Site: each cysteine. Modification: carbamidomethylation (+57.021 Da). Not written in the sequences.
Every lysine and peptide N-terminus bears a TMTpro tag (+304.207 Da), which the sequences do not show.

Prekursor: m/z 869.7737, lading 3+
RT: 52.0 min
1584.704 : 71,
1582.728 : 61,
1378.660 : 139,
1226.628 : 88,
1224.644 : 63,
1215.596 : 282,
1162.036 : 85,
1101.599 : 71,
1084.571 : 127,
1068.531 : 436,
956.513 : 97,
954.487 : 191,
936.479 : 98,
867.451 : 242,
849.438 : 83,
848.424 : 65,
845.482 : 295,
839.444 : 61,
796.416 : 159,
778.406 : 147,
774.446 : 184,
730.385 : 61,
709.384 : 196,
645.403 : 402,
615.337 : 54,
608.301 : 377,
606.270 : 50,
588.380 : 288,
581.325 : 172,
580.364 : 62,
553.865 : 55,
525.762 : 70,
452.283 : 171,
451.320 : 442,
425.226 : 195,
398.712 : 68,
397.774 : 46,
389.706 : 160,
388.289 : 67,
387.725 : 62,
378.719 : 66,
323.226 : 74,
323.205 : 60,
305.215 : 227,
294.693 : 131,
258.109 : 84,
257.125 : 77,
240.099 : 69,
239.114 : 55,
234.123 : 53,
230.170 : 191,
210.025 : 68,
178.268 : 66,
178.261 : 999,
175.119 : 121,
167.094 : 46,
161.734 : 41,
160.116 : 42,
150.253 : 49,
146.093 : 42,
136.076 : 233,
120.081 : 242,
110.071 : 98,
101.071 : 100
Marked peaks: 101.07 is Q immonium | 110.07 is H immonium | 120.08 is F immonium | 136.08 is Y immonium | 240.10 is internal-EQ-H2O | 257.13 is internal-QQ | 258.11 is internal-EQ | 294.69 is y2^2 | 305.22 is intact tag | 323.21 is y3^2 | 378.72 is y4-H2O^2 | 387.73 is y4^2 | 451.32 is y1 | 452.28 is b1 | 581.33 is b2 | 588.38 is y2 | 615.34 is y8^2 | 645.40 is y3 | 709.38 is b3 | 774.45 is y4 | 778.41 is b4-H2O | 796.42 is b4 | 845.48 is y5 | 849.44 is b5-H2O | 867.45 is b5 | 936.48 is b6-H2O | 954.49 is b6 | 956.51 is y6-NH3 | 1068.53 is b7 | 1084.57 is y7-NH3 | 1101.60 is y7 | 1215.60 is b8 | 1378.66 is b9
Candidate: FEQSASNFYQQQAEGHK, 0.99
Formula: C103[13C]14H173N27[15N]4O36 | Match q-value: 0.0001 | Source protein: Bridging integrator 2 (Bin2, D3Z6Q9) | Species: Mus musculus | Precursor neutral mass: 2606.299 Da

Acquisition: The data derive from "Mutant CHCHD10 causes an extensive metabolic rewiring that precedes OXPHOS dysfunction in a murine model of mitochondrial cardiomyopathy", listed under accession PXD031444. Species sampled: Mus musculus. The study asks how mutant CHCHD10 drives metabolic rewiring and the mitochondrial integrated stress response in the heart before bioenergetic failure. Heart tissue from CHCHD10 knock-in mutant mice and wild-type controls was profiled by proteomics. Digested with trypsin. MS2 spectra: HCD, acquired on Orbitrap Fusion Lumos.